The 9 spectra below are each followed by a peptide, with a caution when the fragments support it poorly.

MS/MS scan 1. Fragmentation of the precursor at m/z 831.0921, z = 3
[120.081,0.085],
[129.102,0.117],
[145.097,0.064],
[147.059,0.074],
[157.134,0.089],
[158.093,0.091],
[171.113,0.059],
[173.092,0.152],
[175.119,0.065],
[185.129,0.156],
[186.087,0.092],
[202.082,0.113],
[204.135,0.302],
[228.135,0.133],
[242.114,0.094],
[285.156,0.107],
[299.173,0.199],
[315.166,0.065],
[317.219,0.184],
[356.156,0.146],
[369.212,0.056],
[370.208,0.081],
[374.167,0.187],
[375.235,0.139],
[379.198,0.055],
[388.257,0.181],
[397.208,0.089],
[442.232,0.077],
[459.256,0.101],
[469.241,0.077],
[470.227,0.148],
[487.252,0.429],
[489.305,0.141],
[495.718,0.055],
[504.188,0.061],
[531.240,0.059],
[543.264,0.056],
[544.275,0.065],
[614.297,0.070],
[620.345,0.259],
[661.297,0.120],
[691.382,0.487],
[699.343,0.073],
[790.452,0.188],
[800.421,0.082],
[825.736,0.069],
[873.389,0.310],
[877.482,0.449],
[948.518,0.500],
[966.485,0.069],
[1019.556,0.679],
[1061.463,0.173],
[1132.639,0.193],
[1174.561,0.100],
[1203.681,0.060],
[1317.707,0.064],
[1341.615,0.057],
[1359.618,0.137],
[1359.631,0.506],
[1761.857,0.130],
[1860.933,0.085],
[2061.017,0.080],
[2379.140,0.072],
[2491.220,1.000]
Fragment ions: [(204.135, "y2+ +GK"), (317.219, "y3+ +L"), (388.257, "y4+ +A"), (489.305, "y5+ +T"), (620.345, "y6+ +M"), (691.382, "y7+ +A"), (790.452, "y8+ +V"), (877.482, "y9+ +S"), (948.518, "y10+ +A"), (1019.556, "y11+ +A"), (1132.639, "y12+ +L"), (1203.681, "y13+ +A"), (173.092, "b2+ +AT"), (374.167, "b4+ +SN"), (487.252, "b5+ +I"), (661.297, "b6+ +C[+71.0371]"), (1061.463, "b10+"), (1174.561, "b11+ +L"), (1359.631, "b13+ +NA"), (129.102, "y1-H2O+"), (242.114, "b3-H2O+"), (356.156, "b4-H2O+"), (469.241, "b5-H2O+"), (470.227, "b5-NH3+"), (1341.615, "b13-H2O+"), (145.097, "a2+"), (459.256, "a5+"), (157.134, "int AL-CO"), (158.093, "int NA-CO"), (171.113, "int VA"), (185.129, "int AL"), (186.087, "int NA"), (202.082, "int SN"), (228.135, "int NI"), (299.173, "int ALN"), (315.166, "int SNI"), (370.208, "int ALNA"), (504.188, "int C[+71.0371]SNQ")]
Suggested sequence: ATSNIC[+71.0371]SNQALNALAASVAMTALGK
Posterior probability: 90%
Could also be: -

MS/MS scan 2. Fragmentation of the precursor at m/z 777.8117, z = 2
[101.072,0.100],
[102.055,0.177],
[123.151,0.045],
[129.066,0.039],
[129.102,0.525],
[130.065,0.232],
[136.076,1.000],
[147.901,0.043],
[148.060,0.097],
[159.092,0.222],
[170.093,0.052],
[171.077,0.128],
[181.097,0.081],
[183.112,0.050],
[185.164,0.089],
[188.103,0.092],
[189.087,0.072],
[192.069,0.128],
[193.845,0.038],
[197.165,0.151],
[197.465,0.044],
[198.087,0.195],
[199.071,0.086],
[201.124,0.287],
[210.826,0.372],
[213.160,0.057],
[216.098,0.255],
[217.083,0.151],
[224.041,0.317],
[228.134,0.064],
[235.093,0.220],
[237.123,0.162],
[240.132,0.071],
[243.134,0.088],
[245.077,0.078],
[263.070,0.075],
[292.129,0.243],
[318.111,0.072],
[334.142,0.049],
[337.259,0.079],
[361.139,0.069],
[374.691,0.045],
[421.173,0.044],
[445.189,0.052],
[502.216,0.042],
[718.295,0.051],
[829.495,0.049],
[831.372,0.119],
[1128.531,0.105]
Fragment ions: [(148.060, "y1+ +E"), (235.093, "y2+ +S"), (421.173, "y3+ +W"), (217.083, "b2+ +TD"), (718.295, "y12-H2O++"), (199.071, "b2-H2O+"), (189.087, "a2+"), (102.055, "E immonium"), (159.092, "W immonium")]
Suggested sequence: TDM[Oxidation]DGVFHTNWSE
Posterior probability: 90%
Could also be: -

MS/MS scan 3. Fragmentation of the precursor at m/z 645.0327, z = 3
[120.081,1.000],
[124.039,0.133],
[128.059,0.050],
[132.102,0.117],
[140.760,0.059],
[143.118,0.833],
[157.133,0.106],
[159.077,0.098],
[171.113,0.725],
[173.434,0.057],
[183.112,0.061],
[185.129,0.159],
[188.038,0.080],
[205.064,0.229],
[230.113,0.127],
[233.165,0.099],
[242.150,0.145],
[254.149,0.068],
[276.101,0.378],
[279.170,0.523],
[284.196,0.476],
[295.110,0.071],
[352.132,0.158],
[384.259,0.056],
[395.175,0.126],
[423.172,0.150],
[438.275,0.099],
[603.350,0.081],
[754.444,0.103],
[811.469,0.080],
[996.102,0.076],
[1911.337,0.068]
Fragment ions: [(132.102, "y1+ +I"), (279.170, "y2+ +F"), (171.113, "b2+ +AV"), (284.196, "b3+ +L"), (811.469, "b9+"), (603.350, "y6-CH4SO+"), (143.118, "a2+"), (157.133, "int LA-CO"), (159.077, "int GT"), (185.129, "int LA"), (205.064, "int GM[Oxidation]"), (230.113, "int AGT"), (242.150, "int LAG"), (276.101, "int AGM[Oxidation]"), (295.110, "int M[Oxidation]F"), (352.132, "int GM[Oxidation]F"), (423.172, "int AGM[Oxidation]F"), (120.081, "F immonium")]
Suggested sequence: AVLAGTLANLLSAAIAGM[Oxidation]FI
Posterior probability: 90%
Could also be: -

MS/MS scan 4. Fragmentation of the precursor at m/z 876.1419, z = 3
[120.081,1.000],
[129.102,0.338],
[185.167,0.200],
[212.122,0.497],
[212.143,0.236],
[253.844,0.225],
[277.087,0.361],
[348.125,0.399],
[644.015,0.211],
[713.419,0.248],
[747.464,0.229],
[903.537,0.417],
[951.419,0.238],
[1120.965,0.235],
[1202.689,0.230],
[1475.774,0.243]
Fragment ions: [(747.464, "y7+"), (903.537, "y9+ +GV"), (713.419, "b7+"), (129.102, "y1-H2O+"), (212.143, "b2-H2O+"), (120.081, "F immonium")]
Suggested sequence: KTEAALVFQSGFTTNQGVLSSILSK
Posterior probability: 60%
Could also be: -

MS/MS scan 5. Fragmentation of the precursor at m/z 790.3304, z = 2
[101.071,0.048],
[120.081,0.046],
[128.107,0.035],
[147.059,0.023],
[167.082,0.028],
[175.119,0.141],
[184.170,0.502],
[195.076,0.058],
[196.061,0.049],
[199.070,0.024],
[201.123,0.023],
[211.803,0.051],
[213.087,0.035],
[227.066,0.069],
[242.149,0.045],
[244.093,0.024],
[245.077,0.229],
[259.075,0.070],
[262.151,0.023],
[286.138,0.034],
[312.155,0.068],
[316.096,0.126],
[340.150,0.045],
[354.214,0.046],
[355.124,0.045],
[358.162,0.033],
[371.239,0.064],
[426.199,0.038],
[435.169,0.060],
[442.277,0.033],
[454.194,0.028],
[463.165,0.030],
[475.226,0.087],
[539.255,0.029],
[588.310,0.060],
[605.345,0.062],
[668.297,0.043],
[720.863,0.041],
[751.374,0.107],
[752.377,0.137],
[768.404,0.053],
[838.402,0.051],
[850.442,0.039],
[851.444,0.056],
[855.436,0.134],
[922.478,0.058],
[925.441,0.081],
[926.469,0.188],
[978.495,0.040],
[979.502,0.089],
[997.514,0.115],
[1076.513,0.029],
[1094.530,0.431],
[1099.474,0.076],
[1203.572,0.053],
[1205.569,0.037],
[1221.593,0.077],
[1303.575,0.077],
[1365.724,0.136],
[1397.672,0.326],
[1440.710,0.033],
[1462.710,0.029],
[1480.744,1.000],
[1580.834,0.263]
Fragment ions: [(175.119, "y1+ +R"), (262.151, "y2+ +S"), (539.255, "y4+ +NY"), (668.297, "y5+ +E"), (838.402, "y7+ +GI"), (925.441, "y8+ +S"), (1099.474, "y9+ +C[+71.0371]"), (1303.575, "y11+ +GF"), (213.087, "b2-CH4SO+"), (259.075, "b2-H2O+"), (316.096, "b3-H2O+"), (463.165, "b4-H2O+"), (120.081, "F immonium")]
Suggested sequence: EM[+15.9949]GFC[+71.0371]SGIENYSR
Posterior probability: 90%
Could also be: -

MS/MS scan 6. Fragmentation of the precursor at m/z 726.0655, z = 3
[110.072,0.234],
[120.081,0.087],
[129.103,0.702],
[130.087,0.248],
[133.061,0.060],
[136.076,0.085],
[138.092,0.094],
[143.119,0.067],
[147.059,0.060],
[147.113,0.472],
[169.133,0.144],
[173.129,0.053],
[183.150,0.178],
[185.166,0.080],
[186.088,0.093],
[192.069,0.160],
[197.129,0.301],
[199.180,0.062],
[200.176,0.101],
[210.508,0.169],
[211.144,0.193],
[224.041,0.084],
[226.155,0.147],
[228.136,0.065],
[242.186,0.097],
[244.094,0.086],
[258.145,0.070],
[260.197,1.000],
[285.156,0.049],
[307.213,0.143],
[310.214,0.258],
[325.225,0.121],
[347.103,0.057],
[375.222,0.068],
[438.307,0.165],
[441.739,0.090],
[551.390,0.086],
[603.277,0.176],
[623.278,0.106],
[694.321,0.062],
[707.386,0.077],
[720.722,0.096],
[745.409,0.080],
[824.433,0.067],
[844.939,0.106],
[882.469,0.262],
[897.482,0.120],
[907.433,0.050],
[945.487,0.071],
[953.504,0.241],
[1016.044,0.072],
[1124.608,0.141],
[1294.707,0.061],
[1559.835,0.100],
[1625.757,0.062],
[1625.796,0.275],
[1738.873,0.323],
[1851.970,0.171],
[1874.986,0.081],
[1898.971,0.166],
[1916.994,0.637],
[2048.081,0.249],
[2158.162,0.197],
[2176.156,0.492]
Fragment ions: [(147.113, "y1+ +K"), (260.197, "y2+ +L"), (375.222, "y3+ +D"), (745.409, "y6+ +QEI"), (882.469, "y7+ +H"), (441.739, "y7++"), (953.504, "y8+ +A"), (1625.796, "y14+"), (1738.873, "y15+ +L"), (1851.970, "y16+ +I"), (2048.081, "y18+ +PV"), (226.155, "b2+ +KP"), (325.225, "b3+ +V"), (438.307, "b4+ +I"), (551.390, "b5+ +L"), (897.482, "b8+ +C[+71.0371]GD"), (1124.608, "b10+ +LN"), (1294.707, "b12+ +VA"), (1559.835, "b14+ +HQ"), (844.939, "b15++ +E"), (1916.994, "b17+ +ID"), (129.103, "y1-H2O+"), (130.087, "y1-NH3+"), (242.186, "y2-H2O+"), (1016.044, "y18-NH3++"), (307.213, "b3-H2O+"), (211.144, "b4-NH3++"), (707.386, "b13-H2O++"), (1898.971, "b17-H2O+"), (169.133, "int PV-CO"), (197.129, "int PV"), (228.136, "int LN"), (285.156, "int NVA"), (310.214, "int PVI"), (347.103, "int C[+71.0371]GD"), (110.072, "H immonium")]
Suggested sequence: KPVILC[+71.0371]GDLNVAHQEIDLK
Posterior probability: 90%
Could also be: -

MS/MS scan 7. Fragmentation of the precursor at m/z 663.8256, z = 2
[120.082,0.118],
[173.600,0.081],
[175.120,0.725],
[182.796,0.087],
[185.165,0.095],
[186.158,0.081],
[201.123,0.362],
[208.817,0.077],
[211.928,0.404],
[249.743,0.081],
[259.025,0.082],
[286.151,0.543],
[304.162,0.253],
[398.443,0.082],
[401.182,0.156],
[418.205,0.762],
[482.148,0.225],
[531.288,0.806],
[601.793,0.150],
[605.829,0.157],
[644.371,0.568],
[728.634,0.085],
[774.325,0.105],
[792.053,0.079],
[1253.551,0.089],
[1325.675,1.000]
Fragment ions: [(175.120, "y1+ +R"), (418.205, "b4+"), (531.288, "b5+ +L"), (401.182, "b4-NH3+"), (120.082, "F immonium")]
Suggested sequence: GNVFLTENYNR
Posterior probability: 90%
Could also be: -

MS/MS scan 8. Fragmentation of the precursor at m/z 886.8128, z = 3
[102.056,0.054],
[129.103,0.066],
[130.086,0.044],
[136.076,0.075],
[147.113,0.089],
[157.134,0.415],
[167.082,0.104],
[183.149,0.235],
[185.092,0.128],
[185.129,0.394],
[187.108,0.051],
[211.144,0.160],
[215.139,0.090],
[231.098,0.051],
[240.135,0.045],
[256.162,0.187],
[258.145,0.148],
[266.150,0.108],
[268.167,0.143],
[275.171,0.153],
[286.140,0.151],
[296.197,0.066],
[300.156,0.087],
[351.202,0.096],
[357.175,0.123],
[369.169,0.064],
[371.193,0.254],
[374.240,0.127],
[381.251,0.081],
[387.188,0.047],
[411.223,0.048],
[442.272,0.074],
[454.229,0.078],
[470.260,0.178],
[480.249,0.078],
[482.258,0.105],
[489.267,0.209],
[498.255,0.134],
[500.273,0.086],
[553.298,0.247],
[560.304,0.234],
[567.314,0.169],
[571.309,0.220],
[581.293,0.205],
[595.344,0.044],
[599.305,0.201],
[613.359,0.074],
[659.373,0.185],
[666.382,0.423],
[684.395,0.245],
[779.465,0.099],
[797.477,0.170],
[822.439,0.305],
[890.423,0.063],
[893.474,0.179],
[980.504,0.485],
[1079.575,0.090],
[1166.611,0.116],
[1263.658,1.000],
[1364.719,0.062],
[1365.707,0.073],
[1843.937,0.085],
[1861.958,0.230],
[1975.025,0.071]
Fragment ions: [(147.113, "y1+ +K"), (275.171, "y2+ +Q"), (374.240, "y3+ +V"), (489.267, "y4+ +D"), (560.304, "y5+ +A"), (659.373, "y6+ +V"), (822.439, "y7+ +Y"), (893.474, "y8+ +A"), (980.504, "y9+ +S"), (1079.575, "y10+ +V"), (1166.611, "y11+ +S"), (1263.658, "y12+ +P"), (1861.958, "y18+"), (1975.025, "y19+ +I"), (185.129, "b2+ +AI"), (256.162, "b3+ +A"), (371.193, "b4+ +D"), (470.260, "b5+ +V"), (571.309, "b6+ +T"), (684.395, "b7+ +I"), (797.477, "b8+ +I"), (129.103, "y1-H2O+"), (130.086, "y1-NH3+"), (258.145, "y2-NH3+"), (1843.937, "y18-H2O+"), (553.298, "b6-H2O+"), (666.382, "b7-H2O+"), (779.465, "b8-H2O+"), (157.134, "a2+"), (167.082, "int PS-H2O"), (183.149, "int IP-CO"), (185.092, "int PS"), (187.108, "int SV"), (211.144, "int IP"), (215.139, "int TI"), (231.098, "int TE"), (268.167, "int PIG"), (286.140, "int ADV"), (300.156, "int IAD"), (381.251, "int IPIG"), (387.188, "int ADVT"), (498.255, "int PIGTE"), (599.305, "int PIGTET"), (102.056, "E immonium"), (136.076, "Y immonium")]
Suggested sequence: AIADVTIIPIGTETPSVSAYVADVQK
Posterior probability: 99%
Could also be: -

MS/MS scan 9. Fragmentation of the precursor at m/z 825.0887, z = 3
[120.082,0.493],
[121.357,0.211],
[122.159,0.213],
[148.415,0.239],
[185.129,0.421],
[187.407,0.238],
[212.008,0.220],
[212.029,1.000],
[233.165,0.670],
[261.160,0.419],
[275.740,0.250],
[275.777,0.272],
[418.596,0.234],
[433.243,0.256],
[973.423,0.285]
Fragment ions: [(973.423, "y8+"), (261.160, "b2+ +IF"), (433.243, "b4+ +AT"), (233.165, "a2+"), (120.082, "F immonium")]
Suggested sequence: IFATPETLTGSLGVIM[Oxidation]ESVNYSK
Posterior probability: 60%
Could also be: -

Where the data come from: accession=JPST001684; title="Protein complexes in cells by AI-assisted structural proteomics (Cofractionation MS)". The specimen is from Bacillus subtilis subsp. subtilis str. 168. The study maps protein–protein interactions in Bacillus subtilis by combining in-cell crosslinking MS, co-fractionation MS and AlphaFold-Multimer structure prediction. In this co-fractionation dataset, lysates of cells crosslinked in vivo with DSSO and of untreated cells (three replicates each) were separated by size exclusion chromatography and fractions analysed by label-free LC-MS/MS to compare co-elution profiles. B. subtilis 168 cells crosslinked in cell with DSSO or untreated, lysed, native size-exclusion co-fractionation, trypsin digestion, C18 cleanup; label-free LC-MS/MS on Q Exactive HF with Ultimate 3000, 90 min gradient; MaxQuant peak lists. The protein sample was treated with trypsin for digestion.